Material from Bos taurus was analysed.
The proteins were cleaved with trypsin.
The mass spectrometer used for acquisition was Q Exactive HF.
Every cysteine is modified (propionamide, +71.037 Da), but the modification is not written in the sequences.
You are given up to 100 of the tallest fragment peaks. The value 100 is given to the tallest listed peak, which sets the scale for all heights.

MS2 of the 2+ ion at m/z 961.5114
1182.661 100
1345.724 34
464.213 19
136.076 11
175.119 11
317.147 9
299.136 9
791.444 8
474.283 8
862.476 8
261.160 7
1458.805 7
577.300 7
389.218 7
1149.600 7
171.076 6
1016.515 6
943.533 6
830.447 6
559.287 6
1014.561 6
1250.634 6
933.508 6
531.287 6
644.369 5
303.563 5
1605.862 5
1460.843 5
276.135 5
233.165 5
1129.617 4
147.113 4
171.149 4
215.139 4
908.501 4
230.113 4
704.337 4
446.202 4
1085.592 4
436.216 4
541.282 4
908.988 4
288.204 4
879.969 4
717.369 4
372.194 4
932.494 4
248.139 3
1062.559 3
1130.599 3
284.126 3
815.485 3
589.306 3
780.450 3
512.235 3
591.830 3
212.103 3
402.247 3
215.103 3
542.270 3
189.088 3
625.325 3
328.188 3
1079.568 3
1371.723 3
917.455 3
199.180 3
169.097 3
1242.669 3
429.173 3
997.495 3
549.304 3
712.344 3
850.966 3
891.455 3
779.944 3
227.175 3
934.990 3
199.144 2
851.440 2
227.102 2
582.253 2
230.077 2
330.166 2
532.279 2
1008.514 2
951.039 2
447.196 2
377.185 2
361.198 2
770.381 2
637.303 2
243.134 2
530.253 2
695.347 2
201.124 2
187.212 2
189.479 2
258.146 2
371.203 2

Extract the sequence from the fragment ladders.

The neutral mass is 1921.008 Da for the 2+ precursor at m/z 961.5114.

Series: y; read from: C-terminus; start: water plus a proton (19.018):
y1 175.119: +156.101 = R
y2 361.198: +186.079 = W
y3 474.283: +113.085 = L/I
y4 589.306: +115.023 = D
y5 717.369: +128.063 = Q
y6 830.447: +113.078 = L/I
y7 943.533: +113.086 = L/I
y8 1014.561: +71.028 = A
y9 1085.592: +71.031 = A
y10 1182.661: +97.069 = P
y11 1345.724: +163.063 = Y
y12 1458.805: +113.081 = L/I
y13 1605.862: +147.057 = F
From the end of the y ladder to the whole peptide (MH+): 316.15 = a gap of unknown composition

b fragments, read from the N-terminus, starting with one proton (1.007):
b2 189.088: +188.081 = a gap (could be G + M, or S + T, in either order)
b3 317.147: +128.059 = Q
b4 464.213: +147.066 = F
b5 577.300: +113.087 = L/I

Sequence with mass gaps: [188.081]QFLYPAALLQDLWR. I and L are not distinguished.

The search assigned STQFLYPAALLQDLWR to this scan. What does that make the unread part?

Gap 188.081 -> ST (188.080)
Whole peptide: calculated 1921.010 Da, measured 1921.008.

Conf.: very high, 99%
Peaks accounted for: {"y10": 1182.661, "y11": 1345.724, "b4": 464.213, "Y immonium": 136.076, "y1": 175.119, "b3": 317.147, "b3-H2O": 299.136, "y3": 474.283, "internal-FL": 261.160, "y12": 1458.805, "b5": 577.300, "internal-QFL": 389.218, "b2-H2O": 171.076, "y7": 943.533, "y6": 830.447, "b5-H2O": 559.287, "y8": 1014.561, "y13": 1605.862, "internal-QF": 276.135, "internal-FL-CO": 233.165, "internal-TQ": 230.113, "b4-H2O": 446.202, "y9": 1085.592, "a4": 436.216, "y15-H2O++": 908.988, "y5": 717.369, "internal-QF-CO": 248.139, "y4": 589.306, "y10++": 591.830, "internal-TQ-H2O": 212.103, "b2": 189.088, "internal-LL-CO": 199.180, "internal-PA": 169.097, "a5": 549.304, "internal-LL": 227.175, "b4-NH3": 447.196, "y2": 361.198}